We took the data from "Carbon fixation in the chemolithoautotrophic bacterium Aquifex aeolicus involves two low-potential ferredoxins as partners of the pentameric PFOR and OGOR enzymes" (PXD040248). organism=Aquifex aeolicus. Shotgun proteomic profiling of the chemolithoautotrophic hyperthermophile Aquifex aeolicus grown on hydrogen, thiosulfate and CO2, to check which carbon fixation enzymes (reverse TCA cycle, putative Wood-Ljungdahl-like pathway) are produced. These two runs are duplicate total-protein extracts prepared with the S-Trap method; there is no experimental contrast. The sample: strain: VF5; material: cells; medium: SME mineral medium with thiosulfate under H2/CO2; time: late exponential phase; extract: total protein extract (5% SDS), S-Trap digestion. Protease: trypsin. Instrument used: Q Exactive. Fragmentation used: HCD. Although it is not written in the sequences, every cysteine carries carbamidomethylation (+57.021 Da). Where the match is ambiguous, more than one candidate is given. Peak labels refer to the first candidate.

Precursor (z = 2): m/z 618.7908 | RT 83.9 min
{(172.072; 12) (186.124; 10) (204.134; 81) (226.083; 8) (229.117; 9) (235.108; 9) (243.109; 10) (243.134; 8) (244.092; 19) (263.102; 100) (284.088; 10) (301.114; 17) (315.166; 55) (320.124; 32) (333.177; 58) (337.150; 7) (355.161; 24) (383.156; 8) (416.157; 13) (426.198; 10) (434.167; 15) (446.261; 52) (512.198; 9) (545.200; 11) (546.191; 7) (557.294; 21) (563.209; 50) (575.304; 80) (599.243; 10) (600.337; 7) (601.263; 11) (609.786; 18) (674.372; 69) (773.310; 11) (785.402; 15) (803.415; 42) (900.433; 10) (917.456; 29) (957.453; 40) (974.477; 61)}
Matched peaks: y2 (204.134), y3 (333.177), y4 (446.261), y5 (575.304), y6 (674.372), y7 (803.415), y8 (917.456), y9 (974.477), b2 (263.102), b3 (320.124), b4 (434.167), b5 (563.209), y2-18 (186.124), y3-18 (315.166), y5-18 (557.294), y7-18 (785.402), y8-17 (900.433), y9-17 (957.453), b4-18 (416.157), b5-18 (545.200), b7-18 (773.310), a2 (235.108), precursor-18^2 (609.786), internal-GN (172.072), internal-NE-18 (226.083), internal-EV (229.117), internal-AGN (243.109), internal-EI (243.134), internal-NE (244.092), internal-GNE (301.114)
Call: (+27.99)-YAGNEVEIEGK
Match confidence: 0.90
Chemical formula: C53H81N13O21 | Mass error: +0.0 ppm | Matched intensity: 90% | Bonds covered: 8 of 10 | Protein: Co-chaperonin GroES (groES, O67942) | Position in protein: 71-81 | Measured neutral mass: 1235.567 Da | Residues the ladder does not order: Y1-A2, G10-K11